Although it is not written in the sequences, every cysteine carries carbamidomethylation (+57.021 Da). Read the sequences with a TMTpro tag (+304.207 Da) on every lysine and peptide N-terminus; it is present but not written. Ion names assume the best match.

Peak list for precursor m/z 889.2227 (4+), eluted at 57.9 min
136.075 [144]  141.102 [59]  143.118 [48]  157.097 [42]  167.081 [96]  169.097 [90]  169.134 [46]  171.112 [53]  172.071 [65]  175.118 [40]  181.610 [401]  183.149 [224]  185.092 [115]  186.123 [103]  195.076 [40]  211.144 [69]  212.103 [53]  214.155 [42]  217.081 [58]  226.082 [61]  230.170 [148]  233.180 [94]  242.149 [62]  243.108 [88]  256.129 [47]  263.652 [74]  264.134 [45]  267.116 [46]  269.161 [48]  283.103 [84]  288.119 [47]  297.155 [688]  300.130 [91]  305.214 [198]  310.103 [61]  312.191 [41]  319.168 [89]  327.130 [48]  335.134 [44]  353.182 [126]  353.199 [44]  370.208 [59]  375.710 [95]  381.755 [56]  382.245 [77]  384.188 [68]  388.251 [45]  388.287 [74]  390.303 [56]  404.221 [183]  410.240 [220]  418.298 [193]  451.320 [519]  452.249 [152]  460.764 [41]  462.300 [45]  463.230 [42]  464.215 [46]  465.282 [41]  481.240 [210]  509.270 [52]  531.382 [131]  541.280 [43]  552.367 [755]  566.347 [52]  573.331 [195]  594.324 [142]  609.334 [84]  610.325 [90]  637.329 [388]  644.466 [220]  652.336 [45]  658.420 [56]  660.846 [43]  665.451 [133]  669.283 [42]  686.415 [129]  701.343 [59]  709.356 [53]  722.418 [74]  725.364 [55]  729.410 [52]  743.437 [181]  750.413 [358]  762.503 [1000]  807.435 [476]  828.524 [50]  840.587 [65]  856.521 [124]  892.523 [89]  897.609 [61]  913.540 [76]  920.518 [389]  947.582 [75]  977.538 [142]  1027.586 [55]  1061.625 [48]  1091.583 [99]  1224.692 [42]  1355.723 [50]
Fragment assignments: {"451.32": "y1", "552.37": "y2", "665.45": "y3", "762.50": "y4", "381.76": "y4 2+", "947.58": "y6", "1061.63": "y7", "1224.69": "y8", "1355.72": "y9", "452.25": "b1", "509.27": "b2", "637.33": "b3", "750.41": "b4", "807.44": "b5", "920.52": "b6", "977.54": "b7", "1091.58": "b8", "573.33": "b3-CH4SO", "686.42": "b4-CH4SO", "743.44": "b5-CH4SO", "856.52": "b6-CH4SO", "913.54": "b7-CH4SO", "1027.59": "b8-CH4SO", "609.33": "a3", "722.42": "a4", "892.52": "a6", "256.13": "int(SPA)", "288.12": "int(TDA)", "297.16": "int(PAQ)", "300.13": "int(GNQ)", "312.19": "int(PIT)", "335.13": "int(YNG)", "353.18": "int(PSPA)", "384.19": "int(SPAQ)", "410.24": "int(PAQI)", "481.24": "int(PSPAQ)", "541.28": "int(PAQIM)", "594.32": "int(PSPAQI)", "136.08": "imm. Y", "305.21": "tag ion"}
ID: M[+15.9949]GQLGLGNQTDAVPSPAQIMYNGQPITK [99%]
Calculated mass: 3552.8566 Da | Precursor mass error: +1.4 ppm | Cleavages seen: 16 of 27 | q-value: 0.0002 | From protein: Protein RCC2 (RCC2, Q9P258) | Protein positions: 231-258 | Stretches of unproven order: Q9-I19, G23-Q24

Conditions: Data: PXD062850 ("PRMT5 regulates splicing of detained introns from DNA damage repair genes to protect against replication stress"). Material from Homo sapiens was analysed. Protease for the digest: trypsin. MS instrument: Orbitrap Eclipse | fragmentation: HCD.